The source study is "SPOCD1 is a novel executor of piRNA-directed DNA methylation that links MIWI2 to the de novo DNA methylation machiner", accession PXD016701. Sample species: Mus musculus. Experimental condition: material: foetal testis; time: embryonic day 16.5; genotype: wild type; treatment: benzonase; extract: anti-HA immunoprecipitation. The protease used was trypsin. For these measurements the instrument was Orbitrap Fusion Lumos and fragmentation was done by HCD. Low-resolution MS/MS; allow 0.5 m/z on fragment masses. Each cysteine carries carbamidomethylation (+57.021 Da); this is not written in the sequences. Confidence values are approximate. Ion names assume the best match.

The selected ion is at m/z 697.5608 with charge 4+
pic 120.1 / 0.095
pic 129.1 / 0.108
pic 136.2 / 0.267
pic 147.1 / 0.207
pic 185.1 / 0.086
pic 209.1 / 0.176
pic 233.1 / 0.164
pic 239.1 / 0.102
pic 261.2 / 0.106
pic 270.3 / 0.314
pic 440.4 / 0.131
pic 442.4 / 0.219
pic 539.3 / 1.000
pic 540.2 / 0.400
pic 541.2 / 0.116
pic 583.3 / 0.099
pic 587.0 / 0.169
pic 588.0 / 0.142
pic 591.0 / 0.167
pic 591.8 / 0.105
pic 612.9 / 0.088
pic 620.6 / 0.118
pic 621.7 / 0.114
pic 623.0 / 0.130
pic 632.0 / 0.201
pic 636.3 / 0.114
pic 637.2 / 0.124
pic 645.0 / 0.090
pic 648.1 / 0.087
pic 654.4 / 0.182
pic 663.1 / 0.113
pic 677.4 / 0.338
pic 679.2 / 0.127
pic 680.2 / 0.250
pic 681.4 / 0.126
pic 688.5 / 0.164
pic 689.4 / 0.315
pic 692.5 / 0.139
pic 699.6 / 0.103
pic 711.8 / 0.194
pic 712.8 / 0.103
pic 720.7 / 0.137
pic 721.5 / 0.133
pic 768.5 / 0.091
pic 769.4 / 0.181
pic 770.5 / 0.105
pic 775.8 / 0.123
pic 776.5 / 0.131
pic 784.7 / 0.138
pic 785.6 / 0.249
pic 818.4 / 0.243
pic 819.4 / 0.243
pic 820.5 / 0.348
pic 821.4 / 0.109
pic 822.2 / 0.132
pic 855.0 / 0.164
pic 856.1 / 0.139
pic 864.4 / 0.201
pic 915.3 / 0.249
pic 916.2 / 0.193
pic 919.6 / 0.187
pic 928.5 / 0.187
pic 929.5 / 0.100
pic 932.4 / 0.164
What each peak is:
442.4	y4+
539.3	y5+
654.4	y6+
769.4	y7+
932.4	y8+
209.1	b2+
677.4	b13++
820.5	b16++
928.5	b18++
270.3	y5++ or y2-H2O+
120.1	Imm-F
136.2	Imm-Y
540.2	y5+ isotope
770.5	y7+ isotope
Call: AHGGPNFMM(ox)HSGISQASEYDDPPGLR
Match probability: 0.55
Also possible: AHGGPNFM(ox)MHSGISQASEYDDPPGLR 0.45
These differ only in where the modification sits.